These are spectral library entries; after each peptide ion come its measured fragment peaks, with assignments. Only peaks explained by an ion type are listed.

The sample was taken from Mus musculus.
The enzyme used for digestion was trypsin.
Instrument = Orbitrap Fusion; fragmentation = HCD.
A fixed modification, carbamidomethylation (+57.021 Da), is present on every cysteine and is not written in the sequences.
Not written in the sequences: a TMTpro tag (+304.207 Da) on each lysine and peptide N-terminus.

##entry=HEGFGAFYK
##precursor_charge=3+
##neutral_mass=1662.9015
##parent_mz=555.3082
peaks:
102.056 [217] E immonium
110.072 [196] H immonium
120.081 [490] F immonium
136.076 [229] Y immonium
187.072 [52] int EG
221.642 [189] b1++
286.164 [169] b2++
305.217 [149] cleaved tag
314.675 [437] b3++
388.210 [141] b4++
407.715 [73] b5-H2O++
414.281 [74] a1
416.720 [799] b5++
442.277 [189] b1
451.324 [1000] y1
452.240 [139] b6++
571.323 [71] b2
614.388 [386] y2
628.343 [115] b3
761.456 [105] y3
832.431 [79] b5
875.477 [37] a6
903.469 [74] b6
Est. probability: 99%

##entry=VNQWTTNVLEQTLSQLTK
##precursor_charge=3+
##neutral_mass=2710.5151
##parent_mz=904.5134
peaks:
159.092 [219] W immonium
404.285 [309] b1
451.322 [953] y1
552.370 [1000] y2
646.387 [430] b3
665.454 [305] y3
832.465 [335] b4
880.546 [389] y5
933.508 [362] b5
1148.604 [289] b7
1247.673 [359] b8
Est. probability: 99%

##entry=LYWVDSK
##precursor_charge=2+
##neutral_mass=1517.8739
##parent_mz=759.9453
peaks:
136.076 [186] Y immonium
305.215 [635] cleaved tag
418.301 [1000] b1
451.323 [469] y1
538.356 [690] y2
581.366 [705] b2
653.381 [435] y3
767.441 [588] b3
981.545 [415] b5
1101.592 [396] y6
Est. probability: 99%

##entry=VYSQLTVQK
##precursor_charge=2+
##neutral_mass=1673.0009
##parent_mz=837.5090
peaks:
136.076 [197] Y immonium
216.098 [109] int SQ
305.216 [507] cleaved tag
376.291 [238] a1
404.285 [842] b1
451.322 [1000] y1
562.354 [163] y2-NH3
567.348 [244] b2
579.381 [400] y2
654.384 [234] b3
678.450 [325] y3
764.428 [187] b4-H2O
779.497 [278] y4
782.440 [451] b4
828.998 [118] p-NH3++
892.584 [146] y5
895.526 [419] b5
978.562 [115] b6-H2O
996.574 [435] b6
1107.671 [189] y7
1223.699 [180] b8
1253.704 [135] y8-NH3
1270.740 [240] y8
Est. probability: 99%